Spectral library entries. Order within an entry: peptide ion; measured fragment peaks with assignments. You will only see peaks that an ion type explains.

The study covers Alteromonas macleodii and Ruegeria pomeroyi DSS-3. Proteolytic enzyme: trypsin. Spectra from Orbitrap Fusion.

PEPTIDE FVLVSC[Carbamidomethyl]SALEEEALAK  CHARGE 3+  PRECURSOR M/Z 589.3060
157.134 20 int AL-CO
173.092 9 int EA-CO
185.128 20 int AL
185.165 28 int VL-CO
200.140 10 y2-H2O
201.087 21 int EA
201.123 9 y2-NH3
213.160 18 int VL
215.139 15 int LE-CO
218.150 38 y2
219.149 100 a2
231.098 8 int EE-CO
241.081 19 int EE-H2O
243.135 15 int LE
247.144 68 b2
248.070 12 int SC[Carbamidomethyl]
259.092 16 int EE
300.191 9 int LVS
312.118 9 int EEA-H2O
314.171 8 int ALE
330.130 18 int EEA
331.234 24 y3
360.228 38 b3
402.272 29 y4
443.215 8 int ALEE
459.170 12 int EEEA
459.296 19 b4
531.312 27 y5
660.356 46 y6
771.393 15 y7-H2O
789.397 73 y7
902.483 41 y8
973.519 10 y9
1060.557 12 y10
Confidence: very strong, 99%

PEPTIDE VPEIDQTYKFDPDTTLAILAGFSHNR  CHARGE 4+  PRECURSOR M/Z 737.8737
169.134 10 a2
175.118 36 y1
185.092 8 int DP-CO
185.128 10 int LA
187.144 5 int TL-CO
197.128 10 b2
199.107 12 int PE-CO
199.180 7 int IL-CO
201.123 34 int ID-CO
213.086 11 int DP
215.138 8 int TL
227.102 31 int PE
227.175 6 int IL
229.119 9 int ID
243.133 10 int EI
244.092 26 int DQ
326.170 11 b3
340.186 9 int PEI
359.168 6 y6++
394.692 14 y7++
426.219 6 y3
439.251 13 b4
455.211 9 int PEID
513.252 14 y4
660.315 14 y5
717.339 100 y6
788.376 91 y7
866.890 9 b15-H2O++
867.406 9 b15-NH3++
887.436 12 b24+++
901.465 49 y8
1014.541 24 y9
1085.581 10 y10
Confidence: very strong, 99%